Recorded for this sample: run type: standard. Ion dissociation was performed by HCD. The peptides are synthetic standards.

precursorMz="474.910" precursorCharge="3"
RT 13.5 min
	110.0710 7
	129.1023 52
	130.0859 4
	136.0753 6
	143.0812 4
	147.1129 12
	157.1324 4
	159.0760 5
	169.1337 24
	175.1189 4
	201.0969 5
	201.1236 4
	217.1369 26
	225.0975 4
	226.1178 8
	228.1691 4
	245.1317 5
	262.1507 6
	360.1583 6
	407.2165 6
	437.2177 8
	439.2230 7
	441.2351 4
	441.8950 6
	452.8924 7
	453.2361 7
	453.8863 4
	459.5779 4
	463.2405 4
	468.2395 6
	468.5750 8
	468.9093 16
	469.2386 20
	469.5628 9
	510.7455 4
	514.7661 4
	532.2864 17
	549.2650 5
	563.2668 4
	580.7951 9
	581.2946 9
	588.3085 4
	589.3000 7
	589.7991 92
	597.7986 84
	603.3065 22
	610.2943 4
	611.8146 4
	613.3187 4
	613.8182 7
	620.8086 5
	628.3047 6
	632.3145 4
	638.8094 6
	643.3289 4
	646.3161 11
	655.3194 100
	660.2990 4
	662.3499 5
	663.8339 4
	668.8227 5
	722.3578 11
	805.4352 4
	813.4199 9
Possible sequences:
  LMDLHGKGHTGEK, probability 99%
Mods: none | Elemental formula: C60H99N19O19S | Monoisotopic mass: 1421.7085 Da | Bond coverage: 6 of 12 | Precursor neutral mass: 1421.708 Da | Order not shown by the fragments: L4-H5, G6-K7, G8-E12
What each peak is:
- immonium H, 110.0710
- y1-H2O, 129.1023
- y1-NH3, 130.0859
- y1, 147.1129
- int(TG), 159.0760
- a2, 217.1369
- b2, 245.1317
- b3, 360.1583
- y8 2+, 407.2165
- y12 3+, 437.2177
- precursor-H2O 3+, 468.9093
- precursor-NH3 3+, 469.2386
- y10 2+, 532.2864
- y11-H2O 2+, 580.7951
- y11-H2O 2+ isotope, 581.2946
- y11 2+, 589.7991
- y6, 628.3047
- b12 2+, 638.8094
- y12-H2O 2+, 646.3161
- y12 2+, 655.3194
- y8, 813.4199